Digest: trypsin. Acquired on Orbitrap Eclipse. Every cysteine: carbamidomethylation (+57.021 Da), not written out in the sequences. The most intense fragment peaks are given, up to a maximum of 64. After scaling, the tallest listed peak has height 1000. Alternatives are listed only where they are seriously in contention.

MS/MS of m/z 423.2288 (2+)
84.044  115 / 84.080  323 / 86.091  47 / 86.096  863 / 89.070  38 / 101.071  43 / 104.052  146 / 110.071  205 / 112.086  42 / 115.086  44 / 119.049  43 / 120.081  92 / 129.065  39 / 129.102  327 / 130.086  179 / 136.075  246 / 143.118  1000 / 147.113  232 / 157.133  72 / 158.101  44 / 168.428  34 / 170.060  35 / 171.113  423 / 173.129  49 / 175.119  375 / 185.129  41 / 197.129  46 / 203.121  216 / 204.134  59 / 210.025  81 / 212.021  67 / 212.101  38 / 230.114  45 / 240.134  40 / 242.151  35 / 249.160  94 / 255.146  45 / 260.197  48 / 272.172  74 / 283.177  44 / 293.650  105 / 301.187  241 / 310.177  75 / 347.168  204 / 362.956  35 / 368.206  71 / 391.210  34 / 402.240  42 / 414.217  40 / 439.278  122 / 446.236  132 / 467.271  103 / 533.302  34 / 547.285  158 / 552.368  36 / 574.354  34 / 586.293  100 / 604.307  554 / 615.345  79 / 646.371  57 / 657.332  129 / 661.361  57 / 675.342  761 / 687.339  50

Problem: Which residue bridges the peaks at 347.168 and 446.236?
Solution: They sit 99.068 apart, and that matches valine (V) (residue mass 99.068).

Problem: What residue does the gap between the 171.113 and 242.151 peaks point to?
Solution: The gap comes to 71.038. The residue that fits is alanine (A), residue mass 71.037.

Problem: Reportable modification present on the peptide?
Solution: No, nothing to report.

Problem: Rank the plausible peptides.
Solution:
#1 GLAGTVGDR, 0.99

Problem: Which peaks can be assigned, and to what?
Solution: 86.096 is immonium L/I, 101.071 is int(AG-CO), 112.086 is immonium R-NH3, 129.065 is int(AG), 143.118 is a2, 157.133 is int(LA-CO), 171.113 is b2, 175.119 is y1, 185.129 is int(LA), 212.101 is int(AGT-H2O), 230.114 is int(AGT), 242.151 is b3, 293.650 is y6-H2O++, 347.168 is y3, 446.236 is y4, 547.285 is y5, 586.293 is y6-H2O, 604.307 is y6, 657.332 is y7-H2O, 675.342 is y7

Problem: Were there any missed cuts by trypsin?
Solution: No missed cleavages.

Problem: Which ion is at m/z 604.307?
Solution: m/z 604.307 is due to y6, that is, the last 6 residues (GTVGDR), charge 1+.

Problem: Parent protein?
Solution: Uncharacterized protein (TGME49_313270, S8G2W7), residues 883 to 891.